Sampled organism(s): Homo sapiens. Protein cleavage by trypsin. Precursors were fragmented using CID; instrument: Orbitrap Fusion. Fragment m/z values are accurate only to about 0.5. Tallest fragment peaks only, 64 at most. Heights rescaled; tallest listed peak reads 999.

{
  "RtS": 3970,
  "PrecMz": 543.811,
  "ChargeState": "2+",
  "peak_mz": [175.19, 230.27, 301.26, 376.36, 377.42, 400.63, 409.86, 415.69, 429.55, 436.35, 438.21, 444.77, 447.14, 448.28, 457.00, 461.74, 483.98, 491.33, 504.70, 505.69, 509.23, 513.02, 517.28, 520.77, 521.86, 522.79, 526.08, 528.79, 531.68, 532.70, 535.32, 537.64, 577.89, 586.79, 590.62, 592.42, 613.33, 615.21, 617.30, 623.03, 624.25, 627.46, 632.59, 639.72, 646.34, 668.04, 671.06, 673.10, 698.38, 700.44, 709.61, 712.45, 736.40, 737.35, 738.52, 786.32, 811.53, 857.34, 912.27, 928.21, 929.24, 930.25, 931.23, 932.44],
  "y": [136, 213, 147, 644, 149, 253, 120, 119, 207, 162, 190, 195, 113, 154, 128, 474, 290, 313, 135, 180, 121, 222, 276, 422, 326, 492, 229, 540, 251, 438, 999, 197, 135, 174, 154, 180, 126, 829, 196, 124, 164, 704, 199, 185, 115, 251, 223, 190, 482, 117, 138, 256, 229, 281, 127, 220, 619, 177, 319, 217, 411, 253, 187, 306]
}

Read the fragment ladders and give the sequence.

Neutral mass 1085.607 Da (precursor m/z 543.811, 2+).

b ions in order from the N-terminus, measured from a proton (1.007):
b1 301.26: +300.25 = A with the terminal +229.16
b2 448.28: +147.02 = F
b4 698.38: +250.10 = tentatively H + L/I, or S + Y, order unknown
b5 811.53: +113.15 = L/I
b6 912.27: +100.74 = T
Subtract the last b ion from the whole peptide (MH+, less water): 156.33 = R

Reading, N- to C-terminus: [TMT6plex]-AF(250.10 Da)LTR (unresolved stretches are given as masses). I and L are not distinguished.

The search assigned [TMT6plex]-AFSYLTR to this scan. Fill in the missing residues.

SY weighs 250.095, for the gap of 250.10.
Total: 1085.607 Da calculated, 1085.607 Da from the precursor.

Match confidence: confident
Assigned peaks:
  175.19 y1
  786.32 y6
  301.26 b1
  448.28 b2
  698.38 b4
  811.53 b5
  912.27 b6
  517.28 b3-H2O